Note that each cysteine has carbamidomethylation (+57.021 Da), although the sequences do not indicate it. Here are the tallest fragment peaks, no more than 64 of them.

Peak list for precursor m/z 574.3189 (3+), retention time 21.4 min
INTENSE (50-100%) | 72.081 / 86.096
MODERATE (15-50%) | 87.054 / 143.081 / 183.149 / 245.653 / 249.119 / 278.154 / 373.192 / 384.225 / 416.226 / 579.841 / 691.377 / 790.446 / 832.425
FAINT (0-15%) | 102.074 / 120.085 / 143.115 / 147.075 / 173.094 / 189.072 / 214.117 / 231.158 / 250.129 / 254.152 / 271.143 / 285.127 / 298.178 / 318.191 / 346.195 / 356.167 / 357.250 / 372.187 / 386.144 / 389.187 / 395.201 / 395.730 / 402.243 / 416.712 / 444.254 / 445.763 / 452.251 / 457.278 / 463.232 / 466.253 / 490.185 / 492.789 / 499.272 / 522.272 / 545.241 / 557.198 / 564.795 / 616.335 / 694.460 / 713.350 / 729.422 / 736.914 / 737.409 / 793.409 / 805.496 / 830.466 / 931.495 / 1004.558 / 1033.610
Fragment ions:
72.081,Imm-V
86.096,Imm-L/I
691.377,y6
373.192,IQM internal
384.225,NVVA internal
87.054,Imm-N
278.154,y2
832.425,b8
790.446,y7
522.272,b5
389.187,y3-17
395.730,y7^2
346.195,y6^2
466.253,b9^2
416.712,b8^2
931.495,b9
Candidate peptides:
- VN(deam)AHVPVNVVATIQMK [25%]
- VNAHVPVN(deam)VVATIQMK [10%]
The fragments leave the site open.
Precursor neutral mass: 1719.935 Da

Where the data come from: Peptides were produced with trypsin as the protease. Tandem mass spectra were obtained by CID.